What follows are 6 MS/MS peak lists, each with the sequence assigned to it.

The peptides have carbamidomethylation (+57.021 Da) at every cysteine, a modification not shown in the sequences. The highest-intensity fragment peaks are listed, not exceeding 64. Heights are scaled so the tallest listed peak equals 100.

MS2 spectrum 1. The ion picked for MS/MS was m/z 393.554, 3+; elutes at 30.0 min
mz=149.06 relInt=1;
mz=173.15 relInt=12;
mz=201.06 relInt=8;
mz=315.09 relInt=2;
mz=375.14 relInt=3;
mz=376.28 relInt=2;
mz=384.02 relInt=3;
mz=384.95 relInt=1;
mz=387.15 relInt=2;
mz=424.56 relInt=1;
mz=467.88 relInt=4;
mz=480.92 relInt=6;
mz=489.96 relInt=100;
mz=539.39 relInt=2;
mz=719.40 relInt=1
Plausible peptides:
1) TVMKTGLDSVK: 90%
PTMs: none | Theoretical neutral mass: 1177.6377 Da | Cleavages seen: 2 of 10 | Protein match: Ryanodine receptor 2 (Ryr2, E9Q401)
Labelled peaks:
mz=149.06 relInt=1 assignment=?;
mz=173.15 relInt=12 assignment=a2;
mz=201.06 relInt=8 assignment=b2;
mz=315.09 relInt=2 assignment=?;
mz=375.14 relInt=3 assignment=?;
mz=376.28 relInt=2 assignment=?;
mz=384.02 relInt=3 assignment=?;
mz=384.95 relInt=1 assignment=?;
mz=387.15 relInt=2 assignment=?;
mz=424.56 relInt=1 assignment=?;
mz=467.88 relInt=4 assignment=?;
mz=480.92 relInt=6 assignment=y9-H2O++;
mz=489.96 relInt=100 assignment=y9++;
mz=539.39 relInt=2 assignment=?;
mz=719.40 relInt=1 assignment=y7

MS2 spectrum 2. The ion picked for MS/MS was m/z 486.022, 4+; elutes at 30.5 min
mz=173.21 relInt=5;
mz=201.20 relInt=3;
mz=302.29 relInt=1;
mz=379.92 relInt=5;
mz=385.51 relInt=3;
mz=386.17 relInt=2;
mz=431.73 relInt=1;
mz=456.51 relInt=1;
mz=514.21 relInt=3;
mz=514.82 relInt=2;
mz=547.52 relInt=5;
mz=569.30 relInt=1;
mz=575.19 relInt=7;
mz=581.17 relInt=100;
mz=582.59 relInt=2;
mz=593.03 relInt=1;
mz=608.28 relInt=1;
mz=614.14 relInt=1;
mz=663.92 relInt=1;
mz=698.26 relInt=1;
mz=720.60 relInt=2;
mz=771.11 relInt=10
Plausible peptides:
1) TVTVTLGDEKGKVHESIK: 90%
PTMs: none | Theoretical neutral mass: 1940.0579 Da | Cleavages seen: 4 of 17 | Protein match: Ryanodine receptor 2 (Ryr2, E9Q401)
Labelled peaks:
mz=173.21 relInt=5 assignment=a2;
mz=201.20 relInt=3 assignment=b2;
mz=302.29 relInt=1 assignment=?;
mz=379.92 relInt=5 assignment=?;
mz=385.51 relInt=3 assignment=?;
mz=386.17 relInt=2 assignment=?;
mz=431.73 relInt=1 assignment=?;
mz=456.51 relInt=1 assignment=?;
mz=514.21 relInt=3 assignment=?;
mz=514.82 relInt=2 assignment=?;
mz=547.52 relInt=5 assignment=y15+++;
mz=569.30 relInt=1 assignment=?;
mz=575.19 relInt=7 assignment=?;
mz=581.17 relInt=100 assignment=y16+++;
mz=582.59 relInt=2 assignment=?;
mz=593.03 relInt=1 assignment=?;
mz=608.28 relInt=1 assignment=?;
mz=614.14 relInt=1 assignment=?;
mz=663.92 relInt=1 assignment=?;
mz=698.26 relInt=1 assignment=?;
mz=720.60 relInt=2 assignment=y13++;
mz=771.11 relInt=10 assignment=y14++

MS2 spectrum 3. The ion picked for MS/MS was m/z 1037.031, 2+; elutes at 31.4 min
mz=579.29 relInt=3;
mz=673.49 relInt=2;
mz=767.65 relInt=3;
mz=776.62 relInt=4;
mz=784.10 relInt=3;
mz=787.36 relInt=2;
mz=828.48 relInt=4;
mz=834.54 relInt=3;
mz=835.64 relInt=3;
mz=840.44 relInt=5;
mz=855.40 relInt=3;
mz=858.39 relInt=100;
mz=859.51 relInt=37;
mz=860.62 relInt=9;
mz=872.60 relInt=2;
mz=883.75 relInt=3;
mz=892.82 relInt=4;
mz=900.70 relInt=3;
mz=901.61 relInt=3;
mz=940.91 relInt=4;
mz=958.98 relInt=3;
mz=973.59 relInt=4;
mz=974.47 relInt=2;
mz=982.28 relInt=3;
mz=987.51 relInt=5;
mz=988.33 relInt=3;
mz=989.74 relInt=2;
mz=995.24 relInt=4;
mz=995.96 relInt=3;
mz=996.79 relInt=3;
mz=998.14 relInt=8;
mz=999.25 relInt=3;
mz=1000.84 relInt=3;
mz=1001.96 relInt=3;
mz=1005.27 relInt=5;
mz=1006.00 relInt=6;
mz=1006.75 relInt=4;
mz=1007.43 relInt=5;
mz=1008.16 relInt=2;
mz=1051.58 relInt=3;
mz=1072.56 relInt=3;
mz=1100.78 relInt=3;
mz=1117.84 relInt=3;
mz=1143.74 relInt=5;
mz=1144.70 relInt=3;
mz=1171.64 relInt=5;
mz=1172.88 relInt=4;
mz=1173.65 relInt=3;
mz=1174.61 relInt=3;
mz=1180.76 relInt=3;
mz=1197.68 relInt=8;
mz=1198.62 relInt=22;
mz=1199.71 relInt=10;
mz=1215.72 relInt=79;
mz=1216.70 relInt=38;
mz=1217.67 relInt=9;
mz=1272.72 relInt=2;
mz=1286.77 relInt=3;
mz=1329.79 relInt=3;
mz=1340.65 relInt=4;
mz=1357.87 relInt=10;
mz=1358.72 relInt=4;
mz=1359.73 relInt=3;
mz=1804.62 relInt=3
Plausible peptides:
1) RISQTSQVSIDAAHGYSPR: 99%
PTMs: none | Theoretical neutral mass: 2072.0399 Da | Cleavages seen: 9 of 18 | Protein match: Ryanodine receptor 2 (Ryr2, E9Q401)
Labelled peaks:
mz=579.29 relInt=3 assignment=y5;
mz=673.49 relInt=2 assignment=b6;
mz=767.65 relInt=3 assignment=?;
mz=776.62 relInt=4 assignment=?;
mz=784.10 relInt=3 assignment=?;
mz=787.36 relInt=2 assignment=y7;
mz=828.48 relInt=4 assignment=?;
mz=834.54 relInt=3 assignment=?;
mz=835.64 relInt=3 assignment=?;
mz=840.44 relInt=5 assignment=y8-H2O;
mz=855.40 relInt=3 assignment=?;
mz=858.39 relInt=100 assignment=y8;
mz=859.51 relInt=37 assignment=y8 isotope;
mz=860.62 relInt=9 assignment=?;
mz=872.60 relInt=2 assignment=a8;
mz=883.75 relInt=3 assignment=?;
mz=892.82 relInt=4 assignment=?;
mz=900.70 relInt=3 assignment=b8;
mz=901.61 relInt=3 assignment=?;
mz=940.91 relInt=4 assignment=?;
mz=958.98 relInt=3 assignment=?;
mz=973.59 relInt=4 assignment=y9;
mz=974.47 relInt=2 assignment=y9 isotope;
mz=982.28 relInt=3 assignment=?;
mz=987.51 relInt=5 assignment=b9;
mz=988.33 relInt=3 assignment=b9 isotope;
mz=989.74 relInt=2 assignment=?;
mz=995.24 relInt=4 assignment=?;
mz=995.96 relInt=3 assignment=?;
mz=996.79 relInt=3 assignment=?;
mz=998.14 relInt=8 assignment=?;
mz=999.25 relInt=3 assignment=?;
mz=1000.84 relInt=3 assignment=?;
mz=1001.96 relInt=3 assignment=?;
mz=1005.27 relInt=5 assignment=?;
mz=1006.00 relInt=6 assignment=?;
mz=1006.75 relInt=4 assignment=?;
mz=1007.43 relInt=5 assignment=?;
mz=1008.16 relInt=2 assignment=?;
mz=1051.58 relInt=3 assignment=?;
mz=1072.56 relInt=3 assignment=?;
mz=1100.78 relInt=3 assignment=b10;
mz=1117.84 relInt=3 assignment=?;
mz=1143.74 relInt=5 assignment=?;
mz=1144.70 relInt=3 assignment=?;
mz=1171.64 relInt=5 assignment=?;
mz=1172.88 relInt=4 assignment=?;
mz=1173.65 relInt=3 assignment=?;
mz=1174.61 relInt=3 assignment=?;
mz=1180.76 relInt=3 assignment=?;
mz=1197.68 relInt=8 assignment=b11-H2O;
mz=1198.62 relInt=22 assignment=b11-NH3;
mz=1199.71 relInt=10 assignment=b11-NH3 isotope;
mz=1215.72 relInt=79 assignment=b11;
mz=1216.70 relInt=38 assignment=b11 isotope;
mz=1217.67 relInt=9 assignment=?;
mz=1272.72 relInt=2 assignment=y12;
mz=1286.77 relInt=3 assignment=b12;
mz=1329.79 relInt=3 assignment=a13;
mz=1340.65 relInt=4 assignment=b13-NH3;
mz=1357.87 relInt=10 assignment=b13;
mz=1358.72 relInt=4 assignment=b13 isotope;
mz=1359.73 relInt=3 assignment=?;
mz=1804.62 relInt=3 assignment=?

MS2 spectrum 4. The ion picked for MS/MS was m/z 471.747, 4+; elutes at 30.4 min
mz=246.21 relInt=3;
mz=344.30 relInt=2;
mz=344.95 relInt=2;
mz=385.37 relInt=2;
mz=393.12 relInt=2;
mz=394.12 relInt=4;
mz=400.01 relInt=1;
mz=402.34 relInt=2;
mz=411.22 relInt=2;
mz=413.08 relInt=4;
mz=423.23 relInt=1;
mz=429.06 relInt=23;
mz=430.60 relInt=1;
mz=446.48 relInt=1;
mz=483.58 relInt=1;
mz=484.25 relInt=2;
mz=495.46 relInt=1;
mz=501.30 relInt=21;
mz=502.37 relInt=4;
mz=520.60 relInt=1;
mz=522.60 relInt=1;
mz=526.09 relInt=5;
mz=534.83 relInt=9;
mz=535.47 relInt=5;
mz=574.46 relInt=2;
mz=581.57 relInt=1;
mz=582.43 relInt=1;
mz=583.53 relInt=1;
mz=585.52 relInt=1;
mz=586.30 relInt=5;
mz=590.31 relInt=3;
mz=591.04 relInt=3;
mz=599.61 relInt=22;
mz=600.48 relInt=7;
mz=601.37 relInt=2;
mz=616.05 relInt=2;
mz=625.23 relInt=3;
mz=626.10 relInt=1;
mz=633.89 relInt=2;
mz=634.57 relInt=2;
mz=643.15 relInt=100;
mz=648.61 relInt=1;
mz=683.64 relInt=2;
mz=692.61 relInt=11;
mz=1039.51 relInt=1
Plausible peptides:
1) KAAMVVSEEDHLKAEAR: 99%
PTMs: none | Theoretical neutral mass: 1882.9571 Da | Cleavages seen: 7 of 16 | Protein match: Ryanodine receptor 2 (Ryr2, E9Q401)
Labelled peaks:
mz=246.21 relInt=3 assignment=y2;
mz=344.30 relInt=2 assignment=?;
mz=344.95 relInt=2 assignment=?;
mz=385.37 relInt=2 assignment=?;
mz=393.12 relInt=2 assignment=?;
mz=394.12 relInt=4 assignment=?;
mz=400.01 relInt=1 assignment=?;
mz=402.34 relInt=2 assignment=b4;
mz=411.22 relInt=2 assignment=?;
mz=413.08 relInt=4 assignment=y7++;
mz=423.23 relInt=1 assignment=?;
mz=429.06 relInt=23 assignment=y11+++;
mz=430.60 relInt=1 assignment=?;
mz=446.48 relInt=1 assignment=?;
mz=483.58 relInt=1 assignment=?;
mz=484.25 relInt=2 assignment=?;
mz=495.46 relInt=1 assignment=?;
mz=501.30 relInt=21 assignment=b5;
mz=502.37 relInt=4 assignment=b5 isotope;
mz=520.60 relInt=1 assignment=?;
mz=522.60 relInt=1 assignment=?;
mz=526.09 relInt=5 assignment=?;
mz=534.83 relInt=9 assignment=y9++;
mz=535.47 relInt=5 assignment=?;
mz=574.46 relInt=2 assignment=?;
mz=581.57 relInt=1 assignment=?;
mz=582.43 relInt=1 assignment=?;
mz=583.53 relInt=1 assignment=?;
mz=585.52 relInt=1 assignment=?;
mz=586.30 relInt=5 assignment=y16+++;
mz=590.31 relInt=3 assignment=?;
mz=591.04 relInt=3 assignment=?;
mz=599.61 relInt=22 assignment=y10++ or b11++;
mz=600.48 relInt=7 assignment=b6;
mz=601.37 relInt=2 assignment=b6 isotope;
mz=616.05 relInt=2 assignment=?;
mz=625.23 relInt=3 assignment=?;
mz=626.10 relInt=1 assignment=?;
mz=633.89 relInt=2 assignment=y11-H2O++;
mz=634.57 relInt=2 assignment=?;
mz=643.15 relInt=100 assignment=y11++;
mz=648.61 relInt=1 assignment=?;
mz=683.64 relInt=2 assignment=?;
mz=692.61 relInt=11 assignment=y12++;
mz=1039.51 relInt=1 assignment=?

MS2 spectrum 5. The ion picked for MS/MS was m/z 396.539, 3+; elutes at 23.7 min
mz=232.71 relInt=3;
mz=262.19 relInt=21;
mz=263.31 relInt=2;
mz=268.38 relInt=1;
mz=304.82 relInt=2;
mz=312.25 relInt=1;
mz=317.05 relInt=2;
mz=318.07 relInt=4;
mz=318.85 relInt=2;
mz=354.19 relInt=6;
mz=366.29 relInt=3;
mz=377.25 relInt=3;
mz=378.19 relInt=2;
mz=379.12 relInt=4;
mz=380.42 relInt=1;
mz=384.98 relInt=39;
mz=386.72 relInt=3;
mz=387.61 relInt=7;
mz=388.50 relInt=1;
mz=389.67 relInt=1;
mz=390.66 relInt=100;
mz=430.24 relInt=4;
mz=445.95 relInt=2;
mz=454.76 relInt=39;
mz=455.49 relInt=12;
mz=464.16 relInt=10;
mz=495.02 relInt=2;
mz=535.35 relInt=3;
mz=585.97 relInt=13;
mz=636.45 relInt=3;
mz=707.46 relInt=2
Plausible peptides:
1) QAEKPVASDSR: 99%
PTMs: none | Theoretical neutral mass: 1186.5942 Da | Cleavages seen: 7 of 10 | Protein match: Ryanodine receptor 2 (Ryr2, E9Q401)
Labelled peaks:
mz=232.71 relInt=3 assignment=y4++;
mz=262.19 relInt=21 assignment=y2;
mz=263.31 relInt=2 assignment=?;
mz=268.38 relInt=1 assignment=?;
mz=304.82 relInt=2 assignment=?;
mz=312.25 relInt=1 assignment=?;
mz=317.05 relInt=2 assignment=?;
mz=318.07 relInt=4 assignment=?;
mz=318.85 relInt=2 assignment=?;
mz=354.19 relInt=6 assignment=?;
mz=366.29 relInt=3 assignment=y7++;
mz=377.25 relInt=3 assignment=y3;
mz=378.19 relInt=2 assignment=?;
mz=379.12 relInt=4 assignment=?;
mz=380.42 relInt=1 assignment=?;
mz=384.98 relInt=39 assignment=?;
mz=386.72 relInt=3 assignment=?;
mz=387.61 relInt=7 assignment=?;
mz=388.50 relInt=1 assignment=?;
mz=389.67 relInt=1 assignment=?;
mz=390.66 relInt=100 assignment=p-H2O+++;
mz=430.24 relInt=4 assignment=y8++;
mz=445.95 relInt=2 assignment=?;
mz=454.76 relInt=39 assignment=b9-H2O++;
mz=455.49 relInt=12 assignment=?;
mz=464.16 relInt=10 assignment=y4;
mz=495.02 relInt=2 assignment=y9++;
mz=535.35 relInt=3 assignment=y5;
mz=585.97 relInt=13 assignment=?;
mz=636.45 relInt=3 assignment=?;
mz=707.46 relInt=2 assignment=b7-NH3

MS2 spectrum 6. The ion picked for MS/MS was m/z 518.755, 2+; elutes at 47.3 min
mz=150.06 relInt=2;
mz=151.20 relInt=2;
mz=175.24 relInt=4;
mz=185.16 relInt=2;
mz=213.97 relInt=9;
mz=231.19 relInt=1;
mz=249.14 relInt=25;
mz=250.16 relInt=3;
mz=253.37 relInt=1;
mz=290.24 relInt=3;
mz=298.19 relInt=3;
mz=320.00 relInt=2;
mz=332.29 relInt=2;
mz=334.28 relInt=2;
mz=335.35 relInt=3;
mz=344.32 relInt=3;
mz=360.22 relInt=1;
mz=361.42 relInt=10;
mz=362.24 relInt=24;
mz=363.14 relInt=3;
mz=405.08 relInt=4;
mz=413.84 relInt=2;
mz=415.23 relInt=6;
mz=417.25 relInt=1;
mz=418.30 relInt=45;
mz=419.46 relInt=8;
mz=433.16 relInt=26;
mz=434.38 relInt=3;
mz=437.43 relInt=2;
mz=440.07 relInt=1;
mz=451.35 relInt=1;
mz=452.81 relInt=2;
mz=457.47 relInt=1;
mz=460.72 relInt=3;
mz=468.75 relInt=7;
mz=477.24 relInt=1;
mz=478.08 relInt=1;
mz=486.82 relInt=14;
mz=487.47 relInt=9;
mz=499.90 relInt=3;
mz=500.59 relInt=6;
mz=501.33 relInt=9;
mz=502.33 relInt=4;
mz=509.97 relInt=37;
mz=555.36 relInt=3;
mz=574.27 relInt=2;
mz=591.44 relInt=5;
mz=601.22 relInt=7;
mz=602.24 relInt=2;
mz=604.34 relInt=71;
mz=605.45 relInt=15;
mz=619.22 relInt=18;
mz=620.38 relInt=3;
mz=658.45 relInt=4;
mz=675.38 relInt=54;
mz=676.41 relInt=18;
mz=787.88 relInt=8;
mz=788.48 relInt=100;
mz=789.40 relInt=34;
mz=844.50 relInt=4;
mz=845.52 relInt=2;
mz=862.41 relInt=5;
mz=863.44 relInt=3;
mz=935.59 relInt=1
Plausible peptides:
1) TM[+15.9949]LAWGWR: 99%
PTMs: oxidation on M2 | Theoretical neutral mass: 1035.4960 Da | Cleavages seen: 6 of 7 | Protein match: Ryanodine receptor 2 (Ryr2, E9Q401)
Labelled peaks:
mz=150.06 relInt=2 assignment=?;
mz=151.20 relInt=2 assignment=?;
mz=175.24 relInt=4 assignment=y1;
mz=185.16 relInt=2 assignment=?;
mz=213.97 relInt=9 assignment=?;
mz=231.19 relInt=1 assignment=?;
mz=249.14 relInt=25 assignment=b2;
mz=250.16 relInt=3 assignment=?;
mz=253.37 relInt=1 assignment=?;
mz=290.24 relInt=3 assignment=?;
mz=298.19 relInt=3 assignment=?;
mz=320.00 relInt=2 assignment=?;
mz=332.29 relInt=2 assignment=?;
mz=334.28 relInt=2 assignment=?;
mz=335.35 relInt=3 assignment=?;
mz=344.32 relInt=3 assignment=?;
mz=360.22 relInt=1 assignment=?;
mz=361.42 relInt=10 assignment=y2;
mz=362.24 relInt=24 assignment=b3;
mz=363.14 relInt=3 assignment=b3 isotope;
mz=405.08 relInt=4 assignment=?;
mz=413.84 relInt=2 assignment=?;
mz=415.23 relInt=6 assignment=b4-H2O;
mz=417.25 relInt=1 assignment=?;
mz=418.30 relInt=45 assignment=y3;
mz=419.46 relInt=8 assignment=y3 isotope;
mz=433.16 relInt=26 assignment=b4;
mz=434.38 relInt=3 assignment=?;
mz=437.43 relInt=2 assignment=?;
mz=440.07 relInt=1 assignment=?;
mz=451.35 relInt=1 assignment=?;
mz=452.81 relInt=2 assignment=?;
mz=457.47 relInt=1 assignment=?;
mz=460.72 relInt=3 assignment=?;
mz=468.75 relInt=7 assignment=?;
mz=477.24 relInt=1 assignment=?;
mz=478.08 relInt=1 assignment=?;
mz=486.82 relInt=14 assignment=?;
mz=487.47 relInt=9 assignment=?;
mz=499.90 relInt=3 assignment=?;
mz=500.59 relInt=6 assignment=?;
mz=501.33 relInt=9 assignment=?;
mz=502.33 relInt=4 assignment=?;
mz=509.97 relInt=37 assignment=p-H2O++;
mz=555.36 relInt=3 assignment=?;
mz=574.27 relInt=2 assignment=?;
mz=591.44 relInt=5 assignment=a5;
mz=601.22 relInt=7 assignment=?;
mz=602.24 relInt=2 assignment=?;
mz=604.34 relInt=71 assignment=y4;
mz=605.45 relInt=15 assignment=y4 isotope;
mz=619.22 relInt=18 assignment=b5;
mz=620.38 relInt=3 assignment=b5 isotope;
mz=658.45 relInt=4 assignment=?;
mz=675.38 relInt=54 assignment=y5;
mz=676.41 relInt=18 assignment=?;
mz=787.88 relInt=8 assignment=?;
mz=788.48 relInt=100 assignment=y6;
mz=789.40 relInt=34 assignment=y6 isotope;
mz=844.50 relInt=4 assignment=b7-H2O;
mz=845.52 relInt=2 assignment=b7-H2O isotope;
mz=862.41 relInt=5 assignment=b7;
mz=863.44 relInt=3 assignment=b7 isotope;
mz=935.59 relInt=1 assignment=?

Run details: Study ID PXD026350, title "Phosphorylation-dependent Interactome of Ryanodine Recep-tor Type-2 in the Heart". The sample under study is from Mus musculus. The study maps proteins that bind the cardiac ryanodine receptor RyR2 in mouse ventricles and asks how phosphorylation at serine 2814 changes these interactions. Wild-type ventricular lysates were pulled down with anti-RyR2 antibody, IgG isotype control or beads only. Parallel anti-RyR2 pull-downs were done from wild-type, S2814A (non-phosphorylatable) and S2814D (phosphomimetic) knock-in mice. The sample: material: heart ventricle lysate; treatment: anti-RyR2 antibody. Protein digestion was performed with trypsin. Note that the data were acquired on LTQ Orbitrap Discovery with CID fragmentation. Fragments were measured at unit resolution, so match them within 0.5 m/z.